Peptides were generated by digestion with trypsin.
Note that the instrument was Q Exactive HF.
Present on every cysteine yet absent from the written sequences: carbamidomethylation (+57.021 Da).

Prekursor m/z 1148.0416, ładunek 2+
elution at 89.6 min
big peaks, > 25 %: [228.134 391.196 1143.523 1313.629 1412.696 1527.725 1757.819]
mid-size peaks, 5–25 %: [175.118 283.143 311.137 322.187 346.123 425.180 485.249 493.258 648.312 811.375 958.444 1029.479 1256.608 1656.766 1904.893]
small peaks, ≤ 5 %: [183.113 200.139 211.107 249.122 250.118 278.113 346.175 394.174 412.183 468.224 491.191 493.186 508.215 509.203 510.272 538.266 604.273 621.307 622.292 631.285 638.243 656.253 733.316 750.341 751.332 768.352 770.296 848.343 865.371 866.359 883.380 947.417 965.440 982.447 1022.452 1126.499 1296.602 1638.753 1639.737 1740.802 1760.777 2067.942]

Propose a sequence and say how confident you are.
LNYFTEDVGLNAFYYYFR (confidence 99%)

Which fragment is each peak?
175.118 y1 | 200.139 a2 | 211.107 b2-NH3 | 228.134 b2 | 249.122 int. FT | 250.118 int. NY-CO | 278.113 int. NY | 283.143 int. YF-CO | 311.137 int. YF | 322.187 y2 | 346.123 int. TED | 391.196 b3 | 394.174 int. YFT-H2O | 412.183 int. YFT | 425.180 int. NYF | 468.224 y3-NH3 | 485.249 y3 | 510.272 a4 | 538.266 b4 | 621.307 b5-H2O | 631.285 y4-NH3 | 648.312 y4 | 750.341 b6-H2O | 751.332 b6-NH3 | 768.352 b6 | 811.375 y5 | 865.371 b7-H2O | 866.359 b7-NH3 | 883.380 b7 | 958.444 y6 | 982.447 b8 | 1022.452 b9-NH3 | 1029.479 y7 | 1126.499 y8-NH3 | 1143.523 y8 | 1256.608 y9 | 1296.602 y10-NH3 | 1313.629 y10 | 1412.696 y11 | 1527.725 y12 | 1638.753 y13-H2O | 1639.737 y13-NH3 | 1656.766 y13 | 1757.819 y14 | 1904.893 y15 | 2067.942 y16

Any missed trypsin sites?
Count: 0.

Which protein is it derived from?
Uncharacterized protein (100118531, A0A7M6UVR8), residues 231 to 248; the same sequence is also encoded elsewhere (other genes: 1).

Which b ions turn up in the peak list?
b2, b3, b4, b6, b7 and b8.